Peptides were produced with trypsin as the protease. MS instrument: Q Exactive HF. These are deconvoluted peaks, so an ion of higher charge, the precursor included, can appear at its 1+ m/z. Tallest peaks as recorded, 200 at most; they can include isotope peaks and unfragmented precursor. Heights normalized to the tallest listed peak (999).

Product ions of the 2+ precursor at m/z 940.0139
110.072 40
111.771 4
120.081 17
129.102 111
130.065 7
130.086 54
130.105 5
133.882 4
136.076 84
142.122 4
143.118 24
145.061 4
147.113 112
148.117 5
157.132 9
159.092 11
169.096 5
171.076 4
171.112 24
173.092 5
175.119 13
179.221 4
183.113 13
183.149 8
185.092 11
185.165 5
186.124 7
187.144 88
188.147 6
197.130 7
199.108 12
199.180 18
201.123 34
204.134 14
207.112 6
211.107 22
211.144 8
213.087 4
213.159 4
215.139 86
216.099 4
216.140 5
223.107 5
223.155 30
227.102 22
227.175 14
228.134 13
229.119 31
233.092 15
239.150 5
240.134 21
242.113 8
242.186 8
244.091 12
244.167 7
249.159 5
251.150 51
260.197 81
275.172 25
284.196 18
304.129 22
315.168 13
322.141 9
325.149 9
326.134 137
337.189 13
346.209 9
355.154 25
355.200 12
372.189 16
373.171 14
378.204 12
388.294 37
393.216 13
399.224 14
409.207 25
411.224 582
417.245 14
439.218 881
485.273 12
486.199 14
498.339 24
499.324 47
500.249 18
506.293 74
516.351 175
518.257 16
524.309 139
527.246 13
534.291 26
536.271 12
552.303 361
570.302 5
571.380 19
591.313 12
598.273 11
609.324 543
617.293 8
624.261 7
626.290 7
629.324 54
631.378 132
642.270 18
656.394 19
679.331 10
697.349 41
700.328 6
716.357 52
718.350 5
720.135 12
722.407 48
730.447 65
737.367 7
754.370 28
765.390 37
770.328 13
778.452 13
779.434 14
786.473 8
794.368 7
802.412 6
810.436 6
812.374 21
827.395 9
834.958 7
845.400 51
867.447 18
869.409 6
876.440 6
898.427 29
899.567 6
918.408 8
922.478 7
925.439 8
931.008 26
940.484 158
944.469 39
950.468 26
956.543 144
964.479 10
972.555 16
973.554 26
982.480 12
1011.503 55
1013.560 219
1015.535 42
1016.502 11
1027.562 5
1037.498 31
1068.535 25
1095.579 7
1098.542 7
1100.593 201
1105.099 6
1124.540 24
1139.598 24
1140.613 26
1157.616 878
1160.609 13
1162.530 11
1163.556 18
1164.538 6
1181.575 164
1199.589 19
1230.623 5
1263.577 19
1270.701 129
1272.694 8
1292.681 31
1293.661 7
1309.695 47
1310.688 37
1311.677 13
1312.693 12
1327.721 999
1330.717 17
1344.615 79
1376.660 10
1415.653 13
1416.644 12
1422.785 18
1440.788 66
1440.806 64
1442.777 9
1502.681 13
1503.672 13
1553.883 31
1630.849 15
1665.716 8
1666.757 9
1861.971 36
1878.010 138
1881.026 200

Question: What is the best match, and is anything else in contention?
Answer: (pyro)-QVDLIGLGSGPEVDQKLK
Posterior probability: 99%

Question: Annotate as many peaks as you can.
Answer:
y_1-18: 129.102
y_1-17: 130.086
y_1-18 isotope: 130.105
internal IG-28: 143.118
internal GS: 145.061
y_1: 147.113
y_1 isotope: 148.117
internal IG: 171.112
a_2: 183.113
internal PE-28: 199.108
internal LI-28: 199.180
internal DL-28: 201.123
b_2: 211.107
internal DQ-28: 216.099
internal PE: 227.102
internal LI: 227.175
internal GLG: 228.134
internal DL: 229.119
internal SGP: 242.113
y_2-18: 242.186
internal DQ: 244.091
y_2: 260.197
internal LIG: 284.196
internal GLGS: 315.168
b_3: 326.134
internal DQK: 372.189
y_3: 388.294
internal DLIG: 399.224
a_4: 411.224
b_4: 439.218
internal DQKL: 485.273
y_4-18: 498.339
y_4-17: 499.324
y_4: 516.351
a_5: 524.309
b_5-18: 534.291
b_5: 552.303
y_11-18^2: 570.302
b_6-18: 591.313
b_6: 609.324
y_5: 631.378
internal PEVDQK: 697.349
b_7: 722.407
y_6: 730.447
b_8: 779.434
y_16^2: 834.958
precursor-18^2: 931.008
y_8: 956.543
y_9: 1013.560
y_10: 1100.593
y_11-18: 1139.598
y_11: 1157.616
y_12: 1270.701
y_13: 1327.721
y_14-18: 1422.785
y_14: 1440.806
y_15: 1553.883

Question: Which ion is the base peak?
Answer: For m/z 1327.721, the assignment is y_13: the last 13 residues (GLGSGPEVDQKLK), charge 1+.

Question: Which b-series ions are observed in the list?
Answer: b2, b3, b4, b5, b6, b7 and b8.

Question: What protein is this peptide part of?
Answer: Cytosol aminopeptidase domain-containing protein (LOC112272028, I1IDF4), residues 251 to 268.